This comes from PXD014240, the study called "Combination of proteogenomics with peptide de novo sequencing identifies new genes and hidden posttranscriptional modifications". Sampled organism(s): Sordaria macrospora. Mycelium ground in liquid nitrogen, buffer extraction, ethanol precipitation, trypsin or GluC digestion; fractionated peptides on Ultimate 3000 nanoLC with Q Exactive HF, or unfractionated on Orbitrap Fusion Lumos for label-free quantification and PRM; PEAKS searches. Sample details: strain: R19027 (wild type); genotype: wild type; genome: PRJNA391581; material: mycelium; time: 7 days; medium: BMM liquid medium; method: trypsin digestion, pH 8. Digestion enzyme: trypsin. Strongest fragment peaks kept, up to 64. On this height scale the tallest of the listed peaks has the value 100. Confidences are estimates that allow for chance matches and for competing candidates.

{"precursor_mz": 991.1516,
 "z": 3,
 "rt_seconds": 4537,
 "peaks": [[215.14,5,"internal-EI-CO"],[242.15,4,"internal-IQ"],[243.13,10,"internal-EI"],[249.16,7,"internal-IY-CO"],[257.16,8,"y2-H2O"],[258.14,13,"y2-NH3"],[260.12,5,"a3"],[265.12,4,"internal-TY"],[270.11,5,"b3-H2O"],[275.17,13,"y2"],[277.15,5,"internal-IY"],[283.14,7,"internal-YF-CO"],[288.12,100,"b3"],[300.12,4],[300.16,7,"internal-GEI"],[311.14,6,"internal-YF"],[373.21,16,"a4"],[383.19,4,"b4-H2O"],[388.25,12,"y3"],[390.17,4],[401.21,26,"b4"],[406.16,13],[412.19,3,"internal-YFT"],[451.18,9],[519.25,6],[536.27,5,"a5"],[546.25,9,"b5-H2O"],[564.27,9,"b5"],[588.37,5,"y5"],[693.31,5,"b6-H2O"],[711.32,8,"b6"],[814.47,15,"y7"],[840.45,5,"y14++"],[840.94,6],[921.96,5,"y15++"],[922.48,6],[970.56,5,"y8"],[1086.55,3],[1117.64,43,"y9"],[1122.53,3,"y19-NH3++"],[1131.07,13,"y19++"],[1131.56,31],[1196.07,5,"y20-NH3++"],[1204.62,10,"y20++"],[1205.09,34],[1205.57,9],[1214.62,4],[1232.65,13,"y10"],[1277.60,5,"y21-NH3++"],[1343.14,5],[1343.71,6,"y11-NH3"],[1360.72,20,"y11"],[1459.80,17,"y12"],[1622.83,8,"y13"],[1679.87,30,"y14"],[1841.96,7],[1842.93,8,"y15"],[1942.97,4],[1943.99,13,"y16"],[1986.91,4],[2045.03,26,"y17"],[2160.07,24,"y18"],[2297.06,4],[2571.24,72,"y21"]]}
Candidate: TGEIYFTDTTYGYVQDFRPETVIQK
Confidence: very strong, 99%
Modifications: none
Mass error: +1.4 ppm
Matched intensity: 81%
Backbone bonds with an ion: 19 of 24
Source protein: SMP-30/Gluconolactonase/LRE-like region domain-containing protein (SMACR_06848, A0A8S8ZPJ0)
Protein's organism: Sordaria macrospora
Precursor neutral mass: 2970.433 Da
Order not fixed by the main ion series: T1-E3, P19-E20, T21-V22, Q24-K25